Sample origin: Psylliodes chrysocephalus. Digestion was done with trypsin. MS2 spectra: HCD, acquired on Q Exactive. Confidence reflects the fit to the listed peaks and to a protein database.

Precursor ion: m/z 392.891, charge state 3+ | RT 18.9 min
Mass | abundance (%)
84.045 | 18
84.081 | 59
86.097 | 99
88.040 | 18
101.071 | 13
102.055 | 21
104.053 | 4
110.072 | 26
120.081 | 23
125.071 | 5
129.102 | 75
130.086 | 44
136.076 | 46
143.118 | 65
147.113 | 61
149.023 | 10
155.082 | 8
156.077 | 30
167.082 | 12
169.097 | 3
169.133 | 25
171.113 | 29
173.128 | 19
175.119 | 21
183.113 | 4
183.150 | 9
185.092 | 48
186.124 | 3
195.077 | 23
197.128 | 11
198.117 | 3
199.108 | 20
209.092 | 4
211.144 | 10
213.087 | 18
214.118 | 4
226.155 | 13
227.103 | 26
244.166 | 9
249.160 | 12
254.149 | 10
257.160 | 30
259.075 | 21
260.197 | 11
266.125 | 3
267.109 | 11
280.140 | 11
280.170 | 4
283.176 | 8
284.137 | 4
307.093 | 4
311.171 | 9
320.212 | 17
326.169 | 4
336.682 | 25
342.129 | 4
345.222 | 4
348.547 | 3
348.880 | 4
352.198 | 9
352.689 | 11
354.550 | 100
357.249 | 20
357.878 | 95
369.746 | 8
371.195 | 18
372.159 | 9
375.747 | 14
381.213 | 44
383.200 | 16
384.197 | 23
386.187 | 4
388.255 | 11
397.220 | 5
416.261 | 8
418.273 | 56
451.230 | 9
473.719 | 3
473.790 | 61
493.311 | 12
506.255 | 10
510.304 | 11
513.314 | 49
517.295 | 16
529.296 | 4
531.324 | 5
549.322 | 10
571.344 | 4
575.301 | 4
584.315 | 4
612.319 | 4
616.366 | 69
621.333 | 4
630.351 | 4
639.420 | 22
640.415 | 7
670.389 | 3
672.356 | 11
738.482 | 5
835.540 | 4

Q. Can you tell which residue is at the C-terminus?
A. Lysine (K)

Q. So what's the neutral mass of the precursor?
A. The m/z less the proton mass (1.00728), all multiplied by 3, is 1175.651 Da.

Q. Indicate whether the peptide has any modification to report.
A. The answer is no.

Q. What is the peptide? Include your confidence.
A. DPEPVGPKPLK, near certain, 99%

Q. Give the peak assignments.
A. 147.113 [y1+], 260.197 [y2+], 357.249 [y3+], 639.420 [y6+], 320.212 [y6++], 738.482 [y7+], 369.746 [y7++], 835.540 [y8+], 418.273 [y8++], 531.324 [y10++], 354.550 [y10+++], 213.087 [b2+], 342.129 [b3+], 129.102 [y1-H2O+], 130.086 [y1-NH3+], 473.790 [y9-H2O++], 195.077 [b2-H2O+], 88.040 [a1+], 185.092 [a2+], 254.149 [int. PVG], 283.176 [int. GPK], 326.169 [int. EPV], 84.045 [immonium E-H2O], 84.081 [immonium K-NH3], 86.097 [immonium L/I], 102.055 [immonium E]